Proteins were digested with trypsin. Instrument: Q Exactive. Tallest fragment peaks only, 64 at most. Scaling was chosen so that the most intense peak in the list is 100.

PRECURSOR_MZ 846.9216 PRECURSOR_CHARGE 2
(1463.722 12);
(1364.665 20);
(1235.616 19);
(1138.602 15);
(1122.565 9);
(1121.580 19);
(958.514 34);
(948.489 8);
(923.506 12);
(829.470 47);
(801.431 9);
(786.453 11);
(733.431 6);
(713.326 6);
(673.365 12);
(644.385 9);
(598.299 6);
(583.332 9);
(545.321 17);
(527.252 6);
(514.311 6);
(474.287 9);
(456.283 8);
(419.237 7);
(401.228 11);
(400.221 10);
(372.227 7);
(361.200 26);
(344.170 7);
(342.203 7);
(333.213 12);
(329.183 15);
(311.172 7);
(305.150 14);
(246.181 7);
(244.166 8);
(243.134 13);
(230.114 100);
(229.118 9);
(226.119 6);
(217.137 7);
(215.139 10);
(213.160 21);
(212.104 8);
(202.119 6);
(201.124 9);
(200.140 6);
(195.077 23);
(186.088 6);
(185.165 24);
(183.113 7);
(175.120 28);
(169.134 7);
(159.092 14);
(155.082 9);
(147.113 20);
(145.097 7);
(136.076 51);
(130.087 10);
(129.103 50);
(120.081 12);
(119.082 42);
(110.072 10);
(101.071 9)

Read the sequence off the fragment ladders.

Precursor record: m/z 846.9216 | charge 2+ | neutral mass 1691.829 Da.

y ions in order from the C-terminus, measured from water plus a proton (19.018):
y1 175.120: +156.102 = R
y2 361.200: +186.080 = W
y3 474.287: +113.087 = L/I
y4 545.321: +71.034 = A
y5 644.385: +99.064 = V
y7 829.470: +185.085 = a gap consistent with A + N, or G + Q
y8 958.514: +129.044 = E
y9 1121.580: +163.066 = Y
y10 1235.616: +114.036 = N
y11 1364.665: +129.049 = E
y12 1463.722: +99.057 = V
Delta (MH+ - last y): 229.11 = a gap consistent with Q + T

Here is the b series, read from the N-terminus and starting from a proton (1.007):
b2 230.114: +229.107 = a gap consistent with Q + T
b3 329.183: +99.069 = V

What the steps support is <229.107>VENYE<185.085>VALWR; they leave the rest open. L is written for L/I.

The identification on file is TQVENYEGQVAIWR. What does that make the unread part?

229.107 Da is TQ, whose residues add up to 229.106.
185.085 Da is GQ, whose residues add up to 185.080.
Total: 1691.827 Da calculated, 1691.829 Da from the precursor.

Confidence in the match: very strong, 99%
Annotated peaks: imm(Q) (101.07) | imm(Y) (136.08) | imm(W) (159.09) | y1 (175.12) | int. GQ (186.09) | int. VE-CO (201.12) | a2 (202.12) | b2-H2O (212.10) | int. VE (229.12) | b2 (230.11) | b3-H2O (311.17) | b3 (329.18) | y2-NH3 (344.17) | y2 (361.20) | y3 (474.29) | y4 (545.32) | y5 (644.39) | y7 (829.47) | y8 (958.51) | y9 (1121.58) | y10 (1235.62) | y11 (1364.67) | y12 (1463.72)